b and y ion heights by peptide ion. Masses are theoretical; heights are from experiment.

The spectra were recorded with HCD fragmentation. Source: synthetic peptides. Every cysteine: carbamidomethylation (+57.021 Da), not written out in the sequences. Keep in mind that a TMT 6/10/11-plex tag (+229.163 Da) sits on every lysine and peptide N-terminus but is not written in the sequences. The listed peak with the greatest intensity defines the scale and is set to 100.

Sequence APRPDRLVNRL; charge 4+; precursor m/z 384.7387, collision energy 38
132.102:3 "y1"
277.684:29 "b3 2+"
288.203:4 "y2"
301.207:100 "b1"
308.186:20 "b6 3+"
326.211:1 "b4 2+"
345.880:4 "b7 3+"
378.903:5 "b8 3+"
380.232:1 "y9 3+"
383.724:62 "b5 2+"
385.753:25 "y6 2+"
398.260:1 "b2"
402.246:37 "y3"
412.583:7 "y10 3+"
416.917:14 "b9 3+"
443.267:12 "y7 2+"
461.775:3 "b6 2+"
491.793:47 "y8 2+"
501.314:41 "y4"
567.851:3 "b8 2+"
614.398:12 "y5"
624.872:4 "b9 2+"
766.441:2 "b5"

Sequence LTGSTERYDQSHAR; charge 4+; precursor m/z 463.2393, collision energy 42
175.119:88 "y1"
192.111:39 "y3 2+"
200.107:2 "y5 3+"
235.627:10 "y4 2+"
246.156:100 "y2"
299.656:1 "y5 2+"
343.254:74 "b1"
357.170:2 "y6 2+"
383.215:57 "y3"
438.702:1 "y7 2+"
444.302:35 "b2"
470.247:39 "y4"
487.777:21 "b7 2+"
501.323:55 "b3"
516.752:6 "y8 2+"
569.309:6 "b8 2+"
581.273:43 "y9 2+"
588.355:18 "b4"
598.306:19 "y5"
626.822:79 "b9 2+"
631.797:10 "y10 2+"
675.313:5 "y11 2+"
689.403:7 "b5"
690.852:10 "b10 2+"
703.824:8 "y12 2+"
713.333:7 "y6"
754.348:6 "y13 2+"
818.446:6 "b6"
876.396:7 "y7"

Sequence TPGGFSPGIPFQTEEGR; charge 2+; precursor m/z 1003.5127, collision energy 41
175.119:23 "y1"
232.140:48 "y2"
331.218:100 "b1"
361.183:28 "y3"
485.292:6 "b3"
490.226:8 "y4"
542.314:14 "b4"
591.273:10 "y5"
689.382:13 "b5"
719.332:5 "y6"
776.414:14 "b6"
866.400:3 "y7"
930.488:14 "b8"
963.453:38 "y8"
1043.572:6 "b9"
1076.537:3 "y9"
1133.559:4 "y10"
1230.611:17 "y11"
1317.643:5 "y12"
1464.712:1 "y13"
1521.733:1 "y14"
1578.755:1 "y15"
1675.807:4 "y16"

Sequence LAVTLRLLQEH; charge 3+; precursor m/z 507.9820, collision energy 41
156.077:100 "y1"
285.119:5 "y2"
343.254:14 "b1"
413.178:2 "y3"
414.291:25 "b2"
442.300:21 "b6 2+"
498.842:11 "b7 2+"
513.360:17 "b3"
526.262:2 "y4"
555.384:20 "b8 2+"
614.407:12 "b4"
619.413:29 "b9 2+"
639.346:2 "y5"
683.935:16 "b10 2+"
727.492:4 "b5"
1009.579:3 "y8"
1108.647:1 "y9"
1179.684:2 "y10"

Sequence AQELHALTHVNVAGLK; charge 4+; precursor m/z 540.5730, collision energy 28
245.184:1 "y2 2+"
376.276:16 "y1"
404.729:8 "b5 2+"
410.898:10 "b9 3+"
440.248:5 "b6 2+"
443.921:8 "b10 3+"
481.935:100 "b11 3+"
489.360:7 "y2"
496.790:2 "b7 2+"
496.966:3 "y12 3+"
514.958:44 "b12 3+"
534.661:2 "y13 3+"
538.637:20 "b13 3+"
546.381:37 "y3"
547.314:3 "b8 2+"
557.644:8 "b14 3+"
558.308:9 "b3"
615.843:9 "b9 2+"
617.418:23 "y4"
665.377:4 "b10 2+"
671.393:3 "b4"
676.417:3 "y11 2+"
716.487:4 "y5"
722.399:4 "b11 2+"
744.946:1 "y12 2+"
771.933:1 "b12 2+"
830.530:3 "y6"
835.962:2 "b14 2+"

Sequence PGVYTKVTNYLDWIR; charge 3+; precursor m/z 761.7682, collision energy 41
175.119:72 "y1"
288.203:7 "y2"
384.244:20 "b2"
474.282:100 "y3"
483.313:21 "b3"
552.845:18 "b6 2+"
589.309:5 "y4"
590.311:3 "y9 2+"
602.379:9 "b7 2+"
646.376:9 "b4"
652.903:7 "b8 2+"
702.393:4 "y5"
709.924:15 "b9 2+"
747.424:11 "b5"
768.940:2 "y10 2+"
791.456:10 "b10 2+"
865.457:4 "y6"
900.996:3 "y12 2+"
905.511:21 "b12 2+"
979.500:6 "y7"
1055.093:4 "b14 2+"
1080.547:7 "y8"
1179.616:6 "y9"

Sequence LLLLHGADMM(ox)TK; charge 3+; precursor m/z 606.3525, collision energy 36
343.254:11 "b1"
376.276:24 "y1"
410.286:33 "b5 2+"
438.797:45 "b6 2+"
456.338:28 "b2"
474.316:14 "b7 2+"
477.323:39 "y2"
531.829:70 "b8 2+"
568.276:7 "y8 2+"
569.422:77 "b3"
597.349:5 "b9 2+"
624.359:6 "y3"
670.867:2 "b10 2+"
682.506:100 "b4"
755.399:14 "y4"
819.565:6 "b5"
870.426:6 "y5"
876.587:1 "b6"
941.463:3 "y6"
998.485:9 "y7"
1062.651:3 "b8"
1135.544:1 "y8"

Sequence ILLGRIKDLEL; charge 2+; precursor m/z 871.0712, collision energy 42
343.254:63 "b1"
391.776:3 "b5 2+"
456.338:40 "b2"
569.422:19 "b3"
626.444:10 "b4"
626.947:6 "b7 2+"
684.461:100 "b8 2+"
741.003:6 "b9 2+"
782.545:6 "b5"
805.524:16 "b10 2+"
846.513:10 "y5"
959.597:7 "y6"
1172.720:9 "y8"
1285.804:9 "y9"
1398.888:14 "y10"

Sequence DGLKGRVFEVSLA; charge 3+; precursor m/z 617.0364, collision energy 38
203.139:42 "y2"
290.171:2 "y3"
345.197:65 "b1"
402.219:9 "b2"
436.784:21 "b4 2+"
465.295:7 "b5 2+"
515.303:9 "b3"
543.345:16 "b6 2+"
592.879:5 "b7 2+"
666.414:12 "b8 2+"
730.935:100 "b9 2+"
752.956:35 "y12 2+"
780.469:30 "b10 2+"
823.985:51 "b11 2+"

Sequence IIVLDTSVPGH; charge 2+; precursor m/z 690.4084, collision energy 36
156.077:91 "y1"
213.098:27 "y2"
310.151:100 "y3"
343.254:15 "b1"
409.219:3 "y4"
456.338:19 "b2"
555.407:27 "b3"
668.491:16 "b4"
783.518:28 "b5"
884.565:13 "b6"
971.597:26 "b7"
1070.666:4 "b8"

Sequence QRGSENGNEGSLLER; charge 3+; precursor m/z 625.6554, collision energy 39
175.119:100 "y1"
257.669:12 "b2 2+"
286.179:6 "b3 2+"
304.162:15 "y2"
329.695:4 "b4 2+"
358.229:9 "b1"
394.217:26 "b5 2+"
417.246:23 "y3"
451.238:17 "b6 2+"
479.749:17 "b7 2+"
530.330:17 "y4"
536.770:38 "b8 2+"
601.292:33 "b9 2+"
617.362:18 "y5"
629.802:38 "b10 2+"
673.318:88 "b11 2+"
674.383:61 "y6"
729.860:36 "b12 2+"
759.369:4 "y14 2+"
786.402:15 "b13 2+"
787.426:7 "b5"
803.426:19 "y7"
850.924:25 "b14 2+"
901.469:4 "b6"
917.469:8 "y8"
958.490:4 "b7"
974.490:11 "y9"
1072.533:5 "b8"
1088.533:7 "y10"
1217.576:1 "y11"
1345.629:2 "b11"
1361.629:2 "y13"

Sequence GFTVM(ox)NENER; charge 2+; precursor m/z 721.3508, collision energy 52
175.119:100 "y1"
287.192:72 "b1"
304.162:13 "y2"
418.204:22 "y3"
434.260:70 "b2"
535.308:96 "b3"
547.247:5 "y4"
634.376:33 "b4"
661.290:9 "y5"

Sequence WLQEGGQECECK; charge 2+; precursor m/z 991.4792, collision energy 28
376.276:32 "y1"
416.250:100 "b1"
529.334:88 "b2"
536.306:52 "y2"
657.392:60 "b3"
665.349:13 "y3"
783.858:6 "y11 2+"
786.435:79 "b4"
825.380:36 "y4"
843.456:21 "b5"
900.478:12 "b6"
954.422:26 "y5"
1028.536:18 "b7"
1082.481:8 "y6"
1139.502:20 "y7"
1157.579:21 "b8"
1196.524:70 "y8"
1317.609:5 "b9"
1325.566:39 "y9"
1446.652:13 "b10"
1453.625:27 "y10"
1566.709:26 "y11"
1606.683:5 "b11"